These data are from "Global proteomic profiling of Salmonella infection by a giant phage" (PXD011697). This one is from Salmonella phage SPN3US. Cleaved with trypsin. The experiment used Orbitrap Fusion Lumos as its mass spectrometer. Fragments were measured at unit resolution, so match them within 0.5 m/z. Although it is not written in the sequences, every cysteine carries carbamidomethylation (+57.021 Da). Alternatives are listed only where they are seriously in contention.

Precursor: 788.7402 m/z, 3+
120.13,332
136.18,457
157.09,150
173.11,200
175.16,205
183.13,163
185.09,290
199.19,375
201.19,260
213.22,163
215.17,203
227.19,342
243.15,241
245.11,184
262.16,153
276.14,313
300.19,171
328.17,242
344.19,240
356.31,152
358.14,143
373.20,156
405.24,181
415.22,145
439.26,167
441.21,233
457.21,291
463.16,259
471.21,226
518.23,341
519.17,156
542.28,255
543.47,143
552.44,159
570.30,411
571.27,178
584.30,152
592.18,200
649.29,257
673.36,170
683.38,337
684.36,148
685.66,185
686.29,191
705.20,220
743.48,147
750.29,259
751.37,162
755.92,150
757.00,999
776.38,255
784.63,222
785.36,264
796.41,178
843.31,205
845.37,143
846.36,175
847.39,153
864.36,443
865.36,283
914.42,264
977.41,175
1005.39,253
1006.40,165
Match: LLEDVILPSYDELNTMLETR, probability 99%
Modified residues: none | Formula: C104H170N24O36S | Theoretical neutral mass: 2363.1930 Da | Matched intensity: 44% | Precursor neutral mass: 2363.199 Da | Order taken from the database: P8-E12
Explained peaks: 136.18 is Y immonium, 157.09 is y1-H2O, 175.16 is y1, 199.19 is a2, 227.19 is b2, 276.14 is y2, 328.17 is a3, 356.31 is b3, 405.24 is y3, 471.21 is b4, 518.23 is y4, 519.17 is y4 isotope, 542.28 is a5, 570.30 is b5, 571.27 is b5 isotope, 649.29 is y5, 683.38 is b6, 684.36 is b6 isotope, 750.29 is y6, 751.37 is y6 isotope, 785.36 is y13++, 796.41 is b7, 846.36 is y7-H2O, 864.36 is y7, 865.36 is y7 isotope, 977.41 is y8